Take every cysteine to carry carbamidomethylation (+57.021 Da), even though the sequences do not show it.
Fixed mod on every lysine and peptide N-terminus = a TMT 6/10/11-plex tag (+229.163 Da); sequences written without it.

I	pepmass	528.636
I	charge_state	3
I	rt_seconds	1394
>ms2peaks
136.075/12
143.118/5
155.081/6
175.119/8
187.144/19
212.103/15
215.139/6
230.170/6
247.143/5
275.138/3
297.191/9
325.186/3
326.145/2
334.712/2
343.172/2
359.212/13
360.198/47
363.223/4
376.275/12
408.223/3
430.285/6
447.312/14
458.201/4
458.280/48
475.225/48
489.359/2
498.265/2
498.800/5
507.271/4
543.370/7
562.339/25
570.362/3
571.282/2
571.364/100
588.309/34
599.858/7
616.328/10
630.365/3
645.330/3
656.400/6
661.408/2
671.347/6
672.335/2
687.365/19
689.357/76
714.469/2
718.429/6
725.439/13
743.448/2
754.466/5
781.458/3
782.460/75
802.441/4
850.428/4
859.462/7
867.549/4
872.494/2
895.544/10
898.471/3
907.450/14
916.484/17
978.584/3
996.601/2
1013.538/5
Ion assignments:
- PG internal, 155.081
- y1, 175.119
- IT-CO internal, 187.144
- PGG internal, 212.103
- IT internal, 215.139
- whole tag, 230.170
- LPGG internal, 325.186
- y3-NH3, 343.172
- b1, 359.212
- y3, 360.198
- a2, 430.285
- y4-NH3, 458.201
- b2, 458.280
- y4, 475.225
- y10-H2O++, 498.265
- y10++, 507.271
- a3, 543.370
- y5-NH3, 571.282
- b3, 571.364
- y5, 588.309
- y6-H2O, 671.347
- y6-NH3, 672.335
- y6, 689.357
- b5, 725.439
- a6, 754.466
- b6, 782.460
- y7, 802.441
- y8, 859.462
- a7, 867.549
- b7, 895.544
- y9-H2O, 898.471
- y9, 916.484
- b8-H2O, 978.584
- y10, 1013.538
Possible sequences:
#1 EVLPGGITIDGQR	99%
Molecular formula: C66[13C]4H119N18[15N]O22; Monoisotopic mass: 1582.8882 Da; Bonds covered: 11 of 12; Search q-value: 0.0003; Species: Chaetomium thermophilum; Neutral mass: 1582.886 Da; Order not fixed by the main ion series: G11-Q12

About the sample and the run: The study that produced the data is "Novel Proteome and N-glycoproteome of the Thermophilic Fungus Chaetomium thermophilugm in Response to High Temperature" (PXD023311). Sampled organism(s): Thermochaetoides thermophila. Sample conditions: strain: CGMCC 3.17990; material: mycelium; medium: CCM medium; time: 3 days growth; temperature: 30, 50 and 55 °C mixed in one TMT set; fraction: 17. Proteins were proteolysed with trypsin. Spectra were recorded on Q Exactive Plus using HCD fragmentation.